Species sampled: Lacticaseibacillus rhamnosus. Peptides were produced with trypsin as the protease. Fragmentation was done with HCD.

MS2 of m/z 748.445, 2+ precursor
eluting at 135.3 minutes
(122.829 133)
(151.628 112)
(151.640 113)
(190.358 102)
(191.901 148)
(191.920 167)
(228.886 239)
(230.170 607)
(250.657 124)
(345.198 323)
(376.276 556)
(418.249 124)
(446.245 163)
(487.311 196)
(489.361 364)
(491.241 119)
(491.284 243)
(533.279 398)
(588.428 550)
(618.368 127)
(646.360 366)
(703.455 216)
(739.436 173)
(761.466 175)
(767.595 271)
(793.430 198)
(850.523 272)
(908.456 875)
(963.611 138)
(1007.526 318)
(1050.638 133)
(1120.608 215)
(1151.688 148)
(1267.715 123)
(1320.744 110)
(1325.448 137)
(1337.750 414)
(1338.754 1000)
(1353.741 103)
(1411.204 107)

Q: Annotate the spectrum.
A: 376.276 [y1]; 489.361 [y2]; 588.428 [y3]; 703.455 [y4]; 850.523 [y5]; 963.611 [y6]; 1050.638 [y7]; 1151.688 [y8]; 345.198 [b1]; 446.245 [b2]; 533.279 [b3]; 646.360 [b4]; 793.430 [b5]; 908.456 [b6]; 1007.526 [b7]; 1120.608 [b8]; 418.249 [a2]; 618.368 [a4]; 739.436 [prec-18^2]; 230.170 [whole tag]

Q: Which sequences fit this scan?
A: (+229.16)-DTSIFDVIK(+229.16)
ID confidence: firm